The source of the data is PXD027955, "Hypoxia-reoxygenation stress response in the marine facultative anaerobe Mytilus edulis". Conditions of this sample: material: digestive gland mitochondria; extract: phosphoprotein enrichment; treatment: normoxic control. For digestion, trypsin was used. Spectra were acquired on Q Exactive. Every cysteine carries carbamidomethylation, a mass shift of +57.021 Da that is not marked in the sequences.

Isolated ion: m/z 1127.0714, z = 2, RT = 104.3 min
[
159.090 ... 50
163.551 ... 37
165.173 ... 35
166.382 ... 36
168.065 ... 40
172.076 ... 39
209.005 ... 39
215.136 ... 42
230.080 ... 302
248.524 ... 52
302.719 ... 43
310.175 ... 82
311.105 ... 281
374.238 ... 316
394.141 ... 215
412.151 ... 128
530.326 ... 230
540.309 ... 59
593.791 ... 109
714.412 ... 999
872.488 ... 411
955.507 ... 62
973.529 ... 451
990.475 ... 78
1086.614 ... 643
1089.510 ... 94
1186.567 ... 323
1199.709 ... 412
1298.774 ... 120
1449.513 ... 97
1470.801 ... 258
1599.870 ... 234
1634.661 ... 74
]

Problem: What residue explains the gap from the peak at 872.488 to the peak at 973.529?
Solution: Here the gap is 101.041, a match for threonine (T) with its residue mass of 101.048.

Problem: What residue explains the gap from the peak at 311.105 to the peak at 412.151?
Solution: That is a gap of 101.046, so it matches threonine (T) (residue mass 101.048).

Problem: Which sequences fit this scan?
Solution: YM[+15.9949]TLEEGDVILTGTPSGVGGLK
Confidence: 99%

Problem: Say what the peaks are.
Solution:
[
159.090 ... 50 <unassigned>
163.551 ... 37 <unassigned>
165.173 ... 35 <unassigned>
166.382 ... 36 <unassigned>
168.065 ... 40 <unassigned>
172.076 ... 39 <unassigned>
209.005 ... 39 <unassigned>
215.136 ... 42 <unassigned>
230.080 ... 302 <unassigned>
248.524 ... 52 <unassigned>
302.719 ... 43 <unassigned>
310.175 ... 82 <unassigned>
311.105 ... 281 <b2>
374.238 ... 316 <y4>
394.141 ... 215 <b3-H2O>
412.151 ... 128 <b3>
530.326 ... 230 <y6>
540.309 ... 59 <unassigned>
593.791 ... 109 <unassigned>
714.412 ... 999 <y8>
872.488 ... 411 <y10>
955.507 ... 62 <y11-H2O>
973.529 ... 451 <y11>
990.475 ... 78 <unassigned>
1086.614 ... 643 <y12>
1089.510 ... 94 <unassigned>
1186.567 ... 323 <unassigned>
1199.709 ... 412 <y13>
1298.774 ... 120 <y14>
1449.513 ... 97 <unassigned>
1470.801 ... 258 <y16>
1599.870 ... 234 <y17>
1634.661 ... 74 <unassigned>
]

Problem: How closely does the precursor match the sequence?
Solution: The theoretical m/z is 1127.0696, which gives an error of +1.6 ppm.

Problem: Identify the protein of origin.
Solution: Oxaloacetate tautomerase FAHD1, mitochondrial (MEDL_37561, A0A8S3T1B3), residues 175 to 196.